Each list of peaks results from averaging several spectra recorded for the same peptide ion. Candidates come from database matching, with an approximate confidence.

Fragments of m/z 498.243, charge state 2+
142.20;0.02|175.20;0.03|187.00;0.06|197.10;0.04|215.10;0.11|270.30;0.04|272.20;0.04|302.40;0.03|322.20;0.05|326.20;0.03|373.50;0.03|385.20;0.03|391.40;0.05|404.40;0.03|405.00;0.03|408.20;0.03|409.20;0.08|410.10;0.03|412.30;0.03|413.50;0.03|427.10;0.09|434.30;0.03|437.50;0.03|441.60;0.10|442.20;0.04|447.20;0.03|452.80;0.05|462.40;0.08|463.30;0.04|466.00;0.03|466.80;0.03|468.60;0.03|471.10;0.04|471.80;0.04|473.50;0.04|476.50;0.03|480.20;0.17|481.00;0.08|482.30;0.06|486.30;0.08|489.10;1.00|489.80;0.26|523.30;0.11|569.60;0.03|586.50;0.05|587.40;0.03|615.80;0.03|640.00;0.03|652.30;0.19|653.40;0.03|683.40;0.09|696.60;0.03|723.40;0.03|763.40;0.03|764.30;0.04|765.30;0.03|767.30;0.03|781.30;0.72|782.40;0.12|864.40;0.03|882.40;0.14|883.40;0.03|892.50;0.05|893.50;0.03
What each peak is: y1 at 175.20, y2 at 322.20, y3 at 409.20, y4 at 523.30, y5 at 652.30, y6 at 781.30, y7 at 882.40, y7(2+) at 441.60, b2 at 215.10, y6-H2O at 763.40, y6-NH3 at 764.30, y7-H2O at 864.40, b2-H2O at 197.10, b3-H2O at 326.20, prec-H2O(2+) at 489.10, y3+i at 410.10, y5+i at 653.40, y6+i at 782.40, y7+i at 883.40
Possible peptides: {"ITEENSFR": "99%"}
PTMs: none | Formula: C42H66N12O16 | Explained intensity: 57% | Species: Schizosaccharomyces pombe | Order not shown by the fragments: none

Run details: In terms of species, the sample is from Schizosaccharomyces pombe. Precursor fragmentation: CID. Fragment m/z values are accurate only to about 0.5.